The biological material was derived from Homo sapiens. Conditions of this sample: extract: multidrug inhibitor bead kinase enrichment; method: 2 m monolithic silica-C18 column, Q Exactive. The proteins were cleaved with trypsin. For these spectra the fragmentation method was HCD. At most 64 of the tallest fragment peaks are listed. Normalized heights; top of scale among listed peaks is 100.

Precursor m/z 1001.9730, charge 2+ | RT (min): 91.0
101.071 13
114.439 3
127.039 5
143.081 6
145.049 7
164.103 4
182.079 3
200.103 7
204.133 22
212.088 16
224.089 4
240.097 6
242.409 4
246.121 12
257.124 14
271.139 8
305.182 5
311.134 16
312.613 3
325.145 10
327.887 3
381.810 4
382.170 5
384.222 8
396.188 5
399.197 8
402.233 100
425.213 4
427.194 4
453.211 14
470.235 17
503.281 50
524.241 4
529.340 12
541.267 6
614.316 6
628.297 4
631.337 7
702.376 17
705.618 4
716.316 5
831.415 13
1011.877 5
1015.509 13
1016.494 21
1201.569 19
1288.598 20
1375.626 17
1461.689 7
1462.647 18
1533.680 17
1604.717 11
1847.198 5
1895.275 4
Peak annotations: 204.13 [y2 +GK]; 305.18 [y3 +T]; 402.23 [y4 +P]; 503.28 [y5 +T]; 631.34 [y6 +Q]; 702.38 [y7 +A]; 831.42 [y8 +Q[Deamidated]]; 1016.49 [y10 +GQ]; 1201.57 [y12 +GQ]; 1288.60 [y13 +S]; 1375.63 [y14 +S]; 143.08 [b2 +AA]; 271.14 [b3 +Q]; 399.20 [b4 +Q]; 470.24 [b5 +A]; 541.27 [b6 +A]; 628.30 [b7 +S]; 384.22 [y4-H2O]; 614.32 [y6-NH3]; 382.17 [b4-NH3]; 453.21 [b5-NH3]; 524.24 [b6-NH3]; 200.10 [int(AQ)]; 257.12 [int(QQ)]; 101.07 [Q immonium]
Peptide matches:
1. AAQQAASSSGQGQQ[Deamidated]AQTPTGK	90%
Molecular formula: C79H131N27O34 | Precursor mass error: -1.9 ppm | Explained intensity: 66% | Bonds covered: 16 of 20 | Protein: Casein kinase I isoform alpha (CSNK1A1, P48729) | Residues: 305-325 | Observed mass: 2001.931 Da | Order taken from the database: G10-Q11, G12-Q13, G20-K21